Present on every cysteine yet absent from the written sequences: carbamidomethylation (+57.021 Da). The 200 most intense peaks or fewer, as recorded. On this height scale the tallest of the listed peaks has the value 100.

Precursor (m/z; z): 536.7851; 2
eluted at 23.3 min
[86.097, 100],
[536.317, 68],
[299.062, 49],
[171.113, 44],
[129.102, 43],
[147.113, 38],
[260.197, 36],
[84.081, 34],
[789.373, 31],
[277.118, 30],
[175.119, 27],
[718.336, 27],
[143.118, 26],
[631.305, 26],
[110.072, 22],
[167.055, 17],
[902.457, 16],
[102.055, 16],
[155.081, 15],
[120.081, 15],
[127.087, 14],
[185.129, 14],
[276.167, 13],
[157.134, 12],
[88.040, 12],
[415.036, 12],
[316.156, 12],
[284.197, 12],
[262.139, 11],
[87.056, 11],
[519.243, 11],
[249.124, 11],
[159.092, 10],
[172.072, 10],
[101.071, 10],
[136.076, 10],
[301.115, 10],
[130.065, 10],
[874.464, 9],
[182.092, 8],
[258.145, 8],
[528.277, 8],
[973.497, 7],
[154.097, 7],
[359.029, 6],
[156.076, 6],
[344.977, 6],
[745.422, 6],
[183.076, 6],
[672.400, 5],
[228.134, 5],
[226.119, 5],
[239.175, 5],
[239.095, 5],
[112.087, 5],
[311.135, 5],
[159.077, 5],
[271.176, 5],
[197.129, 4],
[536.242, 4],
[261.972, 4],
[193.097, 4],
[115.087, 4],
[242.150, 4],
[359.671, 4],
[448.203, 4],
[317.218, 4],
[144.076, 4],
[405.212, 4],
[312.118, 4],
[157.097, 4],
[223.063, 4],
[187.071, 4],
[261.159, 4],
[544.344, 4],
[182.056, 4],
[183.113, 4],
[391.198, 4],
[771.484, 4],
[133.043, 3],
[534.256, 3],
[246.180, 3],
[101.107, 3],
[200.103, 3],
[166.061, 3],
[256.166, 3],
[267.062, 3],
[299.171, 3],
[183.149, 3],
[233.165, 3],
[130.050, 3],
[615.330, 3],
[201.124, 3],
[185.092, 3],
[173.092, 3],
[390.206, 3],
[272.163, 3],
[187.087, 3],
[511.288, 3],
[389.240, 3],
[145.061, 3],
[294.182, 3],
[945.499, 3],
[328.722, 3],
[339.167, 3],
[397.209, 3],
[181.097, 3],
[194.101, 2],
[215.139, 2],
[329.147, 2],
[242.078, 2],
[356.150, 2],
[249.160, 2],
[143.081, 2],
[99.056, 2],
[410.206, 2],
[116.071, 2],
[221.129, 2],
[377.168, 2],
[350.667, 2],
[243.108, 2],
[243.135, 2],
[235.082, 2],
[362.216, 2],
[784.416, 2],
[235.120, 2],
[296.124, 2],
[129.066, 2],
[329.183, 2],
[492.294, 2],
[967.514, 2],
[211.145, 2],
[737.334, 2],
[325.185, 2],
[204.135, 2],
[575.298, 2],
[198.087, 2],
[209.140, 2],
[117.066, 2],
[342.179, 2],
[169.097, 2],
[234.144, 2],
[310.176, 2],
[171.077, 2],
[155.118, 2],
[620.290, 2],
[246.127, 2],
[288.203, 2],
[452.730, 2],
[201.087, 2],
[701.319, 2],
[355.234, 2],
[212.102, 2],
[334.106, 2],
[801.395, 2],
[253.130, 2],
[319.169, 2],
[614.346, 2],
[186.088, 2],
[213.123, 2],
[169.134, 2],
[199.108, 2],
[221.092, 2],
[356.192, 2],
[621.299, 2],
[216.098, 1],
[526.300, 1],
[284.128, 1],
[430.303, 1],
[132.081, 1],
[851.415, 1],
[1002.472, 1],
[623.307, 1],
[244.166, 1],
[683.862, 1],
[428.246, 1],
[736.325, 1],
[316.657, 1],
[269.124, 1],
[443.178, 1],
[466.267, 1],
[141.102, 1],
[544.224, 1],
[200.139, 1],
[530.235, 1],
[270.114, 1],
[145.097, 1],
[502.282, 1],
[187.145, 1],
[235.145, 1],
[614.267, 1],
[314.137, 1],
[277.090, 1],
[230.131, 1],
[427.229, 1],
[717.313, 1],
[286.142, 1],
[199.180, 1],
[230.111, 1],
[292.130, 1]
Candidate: VALASPEETR
Confidence: 0.99
Elemental formula: C45H77N13O17; Precursor error: -0.4 ppm; Matched intensity: 30%; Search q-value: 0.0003; Protein's organism: Canis lupus; Order not fixed by the main ion series: none
Fragment ions: 175.12 (y1), 276.17 (y2), 405.21 (y3), 534.26 (y4), 631.31 (y5), 316.16 (y5++), 718.34 (y6), 359.67 (y6++), 789.37 (y7), 902.46 (y8), 973.50 (y9), 171.11 (b2), 284.20 (b3), 355.23 (b4), 350.67 (y6-H2O++), 143.12 (a2), 528.28 (parent-NH3++), 256.17 (ALA internal), 272.16 (LAS internal), 296.12 (SPE-H2O internal), 314.14 (SPE internal), 443.18 (SPEE internal), 86.10 (Imm-L/I), 102.06 (Imm-E), 112.09 (Imm-R-NH3), 316.66 (y5++ 13C)

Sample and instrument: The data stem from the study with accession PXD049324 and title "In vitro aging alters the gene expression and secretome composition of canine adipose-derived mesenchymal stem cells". Sample species: Canis lupus familiaris. The enzyme used for digestion was trypsin. Tandem mass spectra were obtained on Q Exactive Plus.